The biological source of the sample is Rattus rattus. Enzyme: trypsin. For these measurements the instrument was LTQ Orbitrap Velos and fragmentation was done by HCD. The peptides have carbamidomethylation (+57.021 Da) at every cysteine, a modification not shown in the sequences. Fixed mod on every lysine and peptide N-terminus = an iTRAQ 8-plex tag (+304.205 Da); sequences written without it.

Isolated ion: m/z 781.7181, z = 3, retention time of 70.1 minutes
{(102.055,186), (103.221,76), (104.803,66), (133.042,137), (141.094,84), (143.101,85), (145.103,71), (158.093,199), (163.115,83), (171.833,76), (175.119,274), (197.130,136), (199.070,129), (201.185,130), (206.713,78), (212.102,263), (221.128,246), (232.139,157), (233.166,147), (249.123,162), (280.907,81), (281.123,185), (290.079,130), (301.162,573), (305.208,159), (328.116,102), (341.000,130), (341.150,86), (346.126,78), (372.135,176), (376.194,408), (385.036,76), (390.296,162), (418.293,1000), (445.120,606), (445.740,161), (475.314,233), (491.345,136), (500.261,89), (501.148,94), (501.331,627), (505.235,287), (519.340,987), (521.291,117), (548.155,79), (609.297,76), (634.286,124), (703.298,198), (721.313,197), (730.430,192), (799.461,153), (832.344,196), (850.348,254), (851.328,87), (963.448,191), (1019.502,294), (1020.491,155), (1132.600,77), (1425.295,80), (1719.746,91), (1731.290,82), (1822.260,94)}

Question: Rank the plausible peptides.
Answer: {"LTPNCEITFIESEEGSGR": "99%"}

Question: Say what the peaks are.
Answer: 175.12: y1+ +R, 232.14: y2+ +G, 376.19: y4+ +GS, 505.24: y5+ +E, 634.29: y6+ +E, 721.31: y7+ +S, 850.35: y8+ +E, 963.45: y9+ +I, 418.29: b1+ +L, 519.34: b2+ +T, 730.43: b4+ +PN, 1019.50: b6+ +CE, 1132.60: b7+ +I, 158.09: y1-NH3+, 301.16: y3-H2O+, 703.30: y7-H2O+, 832.34: y8-H2O+, 501.33: b2-H2O+, 390.30: a1+, 491.35: a2+, 212.10: internal-PN, 221.13: internal-TF-CO, 249.12: internal-TF, 290.08: internal-CE, 328.12: internal-ESE-H2O, 346.13: internal-ESE, 372.14: internal-PNC, 102.06: immonium E, 133.04: immonium C(cam), 305.21: whole tag, 1020.49: b6+ 13C